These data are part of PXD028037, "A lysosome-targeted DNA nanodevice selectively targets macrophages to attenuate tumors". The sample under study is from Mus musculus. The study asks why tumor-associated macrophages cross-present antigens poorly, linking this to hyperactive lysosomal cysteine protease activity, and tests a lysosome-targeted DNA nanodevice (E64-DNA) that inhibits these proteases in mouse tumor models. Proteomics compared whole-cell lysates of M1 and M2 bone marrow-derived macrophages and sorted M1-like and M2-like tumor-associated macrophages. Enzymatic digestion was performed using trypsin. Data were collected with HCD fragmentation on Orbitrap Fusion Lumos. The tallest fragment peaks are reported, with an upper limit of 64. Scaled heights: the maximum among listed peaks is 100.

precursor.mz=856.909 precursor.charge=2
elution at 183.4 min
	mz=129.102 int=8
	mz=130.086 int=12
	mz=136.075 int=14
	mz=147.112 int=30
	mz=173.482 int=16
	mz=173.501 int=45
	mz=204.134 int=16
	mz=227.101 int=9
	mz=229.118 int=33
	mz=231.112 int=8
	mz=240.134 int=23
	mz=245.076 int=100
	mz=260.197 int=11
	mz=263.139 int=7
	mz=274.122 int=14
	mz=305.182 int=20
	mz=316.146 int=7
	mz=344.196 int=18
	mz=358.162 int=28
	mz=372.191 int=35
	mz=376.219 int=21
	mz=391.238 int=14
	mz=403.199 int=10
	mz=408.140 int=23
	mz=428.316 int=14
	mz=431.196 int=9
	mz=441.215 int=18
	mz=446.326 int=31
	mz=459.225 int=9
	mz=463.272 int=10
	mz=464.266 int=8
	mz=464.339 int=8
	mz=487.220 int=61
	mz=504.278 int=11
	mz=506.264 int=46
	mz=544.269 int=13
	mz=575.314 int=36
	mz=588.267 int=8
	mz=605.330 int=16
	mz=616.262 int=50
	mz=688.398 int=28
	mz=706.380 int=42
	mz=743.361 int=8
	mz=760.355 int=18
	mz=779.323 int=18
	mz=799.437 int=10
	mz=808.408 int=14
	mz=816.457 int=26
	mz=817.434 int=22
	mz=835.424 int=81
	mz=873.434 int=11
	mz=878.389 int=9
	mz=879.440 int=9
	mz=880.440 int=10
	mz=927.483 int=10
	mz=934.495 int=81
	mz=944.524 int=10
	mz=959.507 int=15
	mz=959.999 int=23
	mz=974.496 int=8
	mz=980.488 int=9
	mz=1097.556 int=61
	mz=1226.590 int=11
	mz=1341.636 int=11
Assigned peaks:
  129.102 y1-H2O
  130.086 y1-NH3
  136.075 immonium Y
  147.112 y1
  229.118 int ID
  231.112 a2
  245.076 int DE
  260.197 y2
  263.139 int YV
  344.196 a3
  358.162 int IDE
  372.191 b3
  391.238 y3
  408.140 int DEY
  459.225 a4
  487.220 b4
  506.264 y4
  588.267 a5
  605.330 y5
  616.262 b5
  706.380 y6
  779.323 b6
  835.424 y7
  878.389 b7
  934.495 y8
  1097.556 y9
  1226.590 y10
  1341.636 y11
Shortlist:
1. [-17.0265]-QFIDEYVETVDMLK, near certain, 99%
Modifications: cyclisation to pyroglutamate on the N-terminus; Monoisotopic mass: 1711.8015 Da; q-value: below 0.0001; Protein match: Phosphoinositide 3-kinase adapter protein 1 (Pik3ap1, Q9EQ32); Protein positions: 390-403; Organism: Mus musculus; Neutral mass: 1711.803 Da